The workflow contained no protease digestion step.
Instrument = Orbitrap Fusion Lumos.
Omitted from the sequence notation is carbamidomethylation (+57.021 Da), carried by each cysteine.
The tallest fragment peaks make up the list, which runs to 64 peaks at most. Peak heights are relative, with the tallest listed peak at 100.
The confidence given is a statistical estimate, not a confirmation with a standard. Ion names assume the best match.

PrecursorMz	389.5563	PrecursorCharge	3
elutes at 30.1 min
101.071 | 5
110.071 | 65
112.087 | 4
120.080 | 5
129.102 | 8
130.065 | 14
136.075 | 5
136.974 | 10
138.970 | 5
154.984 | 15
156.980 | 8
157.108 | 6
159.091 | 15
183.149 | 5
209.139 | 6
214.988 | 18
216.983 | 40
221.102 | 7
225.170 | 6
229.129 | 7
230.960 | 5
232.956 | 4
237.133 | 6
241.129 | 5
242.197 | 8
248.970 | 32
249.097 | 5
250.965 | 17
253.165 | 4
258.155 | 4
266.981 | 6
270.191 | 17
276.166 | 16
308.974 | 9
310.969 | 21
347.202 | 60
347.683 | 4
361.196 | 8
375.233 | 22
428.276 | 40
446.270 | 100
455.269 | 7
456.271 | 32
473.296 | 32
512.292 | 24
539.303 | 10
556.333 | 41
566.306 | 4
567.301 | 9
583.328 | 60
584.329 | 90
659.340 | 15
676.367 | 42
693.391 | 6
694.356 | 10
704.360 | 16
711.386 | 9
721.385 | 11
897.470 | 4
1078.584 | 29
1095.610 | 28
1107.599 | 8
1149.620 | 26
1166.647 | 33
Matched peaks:
ion	m/z
y3 +TRA	347.202
y4 +V	446.270
y5 +H	583.328
y6 +Q	711.386
y7 +W	897.470
b2 +RL	270.191
b3 +W	456.271
b4 +Q	584.329
b5 +H	721.385
b5(2+)	361.196
b8(2+) +VTR	539.303
y2-17	229.129
y5-17	566.306
y6-17	694.356
y6-17(2+)	347.683
b2-17	253.165
b4-17	567.301
b5-17	704.360
a2	242.197
a3	428.276
a4	556.333
a5	693.391
precursor	1166.647
int(HV-28)	209.139
int(HV)	237.133
int(TR)	258.155
imm(Q)	101.071
imm(H)	110.071
imm(R-17)	112.087
imm(W)	159.091
Candidates: {"RLWQHVTRA": 0.99}
Precursor mass error: +0.2 ppm
Matched intensity: 58%
Bond coverage: 6 of 8
Precursor neutral mass: 1165.647 Da
Residues whose order the peaks leave open: R1-L2, T7-R8